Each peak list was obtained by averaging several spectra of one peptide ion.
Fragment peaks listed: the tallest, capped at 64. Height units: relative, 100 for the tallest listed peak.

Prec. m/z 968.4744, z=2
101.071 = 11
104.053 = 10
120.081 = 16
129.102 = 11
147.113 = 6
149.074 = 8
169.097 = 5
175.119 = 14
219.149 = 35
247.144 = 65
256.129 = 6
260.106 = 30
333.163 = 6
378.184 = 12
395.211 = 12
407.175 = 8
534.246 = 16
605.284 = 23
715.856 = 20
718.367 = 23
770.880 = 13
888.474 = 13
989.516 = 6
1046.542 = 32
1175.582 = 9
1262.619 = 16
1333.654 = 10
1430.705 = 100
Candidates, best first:
1) VFMQPASEGTGIIAGGAM[Carbamyl]R, probability 99%
Modified residues: carbamylation on M18
Molecular formula: C82H134N24O26S2
Theoretical neutral mass: 1934.9343 Da
Explained intensity: 92%
Bond coverage: 13 of 18
Taxon: Escherichia coli
Peak assignments: y(15) = 1430.71 | b(2) = 247.14 | a(2) = 219.15 | y(11) = 1046.54 | MQ internal = 260.11 | y(7) = 718.37 | y(6) = 605.28 | y(15)(2+) = 715.86 | y(13) = 1262.62 | y(5) = 534.25 | immonium F = 120.08 | y(1) = 175.12 | y(9) = 888.47 | y(16)-H2O(2+) = 770.88 | b(3) = 378.18 | immonium Q = 101.07 | immonium M = 104.05 | y(14) = 1333.65 | y(12) = 1175.58 | FMQ internal = 407.18 | PAS internal = 256.13 | y(10) = 989.52 | PA internal = 169.10

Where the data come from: The sample was taken from Escherichia coli. Fragmentation by HCD.